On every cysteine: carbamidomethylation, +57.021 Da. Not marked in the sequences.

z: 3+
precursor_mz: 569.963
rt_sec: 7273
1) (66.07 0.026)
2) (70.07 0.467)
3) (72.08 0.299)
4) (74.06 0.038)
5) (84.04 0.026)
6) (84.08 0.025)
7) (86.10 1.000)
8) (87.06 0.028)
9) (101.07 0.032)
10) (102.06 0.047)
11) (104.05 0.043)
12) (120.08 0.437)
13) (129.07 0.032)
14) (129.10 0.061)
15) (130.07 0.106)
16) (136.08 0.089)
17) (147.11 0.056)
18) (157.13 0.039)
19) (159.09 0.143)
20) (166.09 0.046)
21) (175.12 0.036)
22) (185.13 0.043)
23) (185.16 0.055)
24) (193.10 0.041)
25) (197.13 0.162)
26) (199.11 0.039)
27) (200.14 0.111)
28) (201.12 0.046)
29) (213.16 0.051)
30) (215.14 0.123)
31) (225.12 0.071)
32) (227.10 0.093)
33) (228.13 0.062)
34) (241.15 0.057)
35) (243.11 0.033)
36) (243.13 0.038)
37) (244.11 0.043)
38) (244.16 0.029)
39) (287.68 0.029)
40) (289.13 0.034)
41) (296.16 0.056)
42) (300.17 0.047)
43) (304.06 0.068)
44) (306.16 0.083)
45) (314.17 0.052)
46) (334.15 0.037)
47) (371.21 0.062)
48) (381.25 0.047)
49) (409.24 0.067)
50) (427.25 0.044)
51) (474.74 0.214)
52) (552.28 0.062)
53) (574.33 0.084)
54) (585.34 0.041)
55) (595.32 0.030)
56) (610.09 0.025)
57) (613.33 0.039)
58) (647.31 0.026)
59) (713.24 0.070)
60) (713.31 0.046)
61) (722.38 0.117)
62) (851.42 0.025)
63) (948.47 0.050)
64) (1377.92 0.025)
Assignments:
imm. P 70.07
y1++ 74.06
imm. E-H2O 84.04
imm. K-NH3 84.08
imm. L/I 86.10
imm. N 87.06
imm. Q 101.07
a1 102.06
imm. F 120.08
y1-H2O 129.10
imm. Y 136.08
y1 147.11
IA-CO internal 157.13
imm. W 159.09
IA internal 185.13
PE-CO internal 199.11
IN-CO internal 200.14
a2 215.14
b2-H2O 225.12
PE internal 227.10
IN internal 228.13
NQ internal 243.11
b2 243.13
b3-H2O 296.16
LW internal 300.17
WF-CO internal 306.16
b3 314.17
WF internal 334.15
ALW internal 371.21
b4-H2O 409.24
b4 427.25
y8++ 474.74
y4 552.28
a5 585.34
b5-H2O 595.32
b5 613.33
y6 722.38
y7 851.42
y8 948.47
Best match: EIALWFPEGINQYK
Estimated confidence: 99%
PTMs: none; Elemental formula: C82H118N18O22; Explained intensity: 73%; Bond coverage: 9 of 13; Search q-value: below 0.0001; Protein match: Nucleoside diphosphate kinase (CNAG_02285, J9VM42); Residues: 129-142; Neutral mass: 1706.867 Da; Order taken from the database: E1-I2, G9-I10, N11-Y13

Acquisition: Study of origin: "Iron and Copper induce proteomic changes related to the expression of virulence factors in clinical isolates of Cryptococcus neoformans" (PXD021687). Sample organism: Cryptococcus neoformans VNI. The sample was digested using trypsin. The spectra were recorded on Q Exactive HF.